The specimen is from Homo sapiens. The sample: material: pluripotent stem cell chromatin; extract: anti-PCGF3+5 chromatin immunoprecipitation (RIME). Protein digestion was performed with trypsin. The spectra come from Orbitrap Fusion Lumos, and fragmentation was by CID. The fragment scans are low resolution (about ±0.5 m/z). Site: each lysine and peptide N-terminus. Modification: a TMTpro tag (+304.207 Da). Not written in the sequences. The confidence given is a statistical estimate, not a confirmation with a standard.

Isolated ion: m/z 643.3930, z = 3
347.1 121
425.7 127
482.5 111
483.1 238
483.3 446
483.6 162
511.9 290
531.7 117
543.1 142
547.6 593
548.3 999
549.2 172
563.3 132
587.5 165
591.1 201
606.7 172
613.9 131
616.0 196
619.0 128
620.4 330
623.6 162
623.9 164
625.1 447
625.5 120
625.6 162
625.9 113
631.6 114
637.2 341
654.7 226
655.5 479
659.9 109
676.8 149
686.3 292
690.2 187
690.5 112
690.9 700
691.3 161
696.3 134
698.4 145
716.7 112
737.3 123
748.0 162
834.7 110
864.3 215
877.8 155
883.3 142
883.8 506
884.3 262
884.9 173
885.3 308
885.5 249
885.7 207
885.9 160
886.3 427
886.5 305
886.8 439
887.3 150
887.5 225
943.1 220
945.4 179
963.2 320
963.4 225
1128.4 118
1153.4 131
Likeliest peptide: KLN[+0.9840]ESQAPK
Confidence: fairly confident
Mods: deamidation on N3
Calculated monoisotopic mass: 1927.1560 Da
Backbone bonds with an ion: 6 of 8
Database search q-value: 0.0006
Protein's organism: Staphylococcus aureus
Measured neutral mass: 1927.157 Da
Residues whose order the peaks leave open: S5-Q6, P8-K9
Peak assignments: y2 (548.3); y6 (963.2); b1 (737.3); b2++ (425.7); b3++ (483.3); b4++ (547.6); b6++ (655.5); b7++ (690.9); precursor-H2O+++ (637.2); y2 13C (549.2)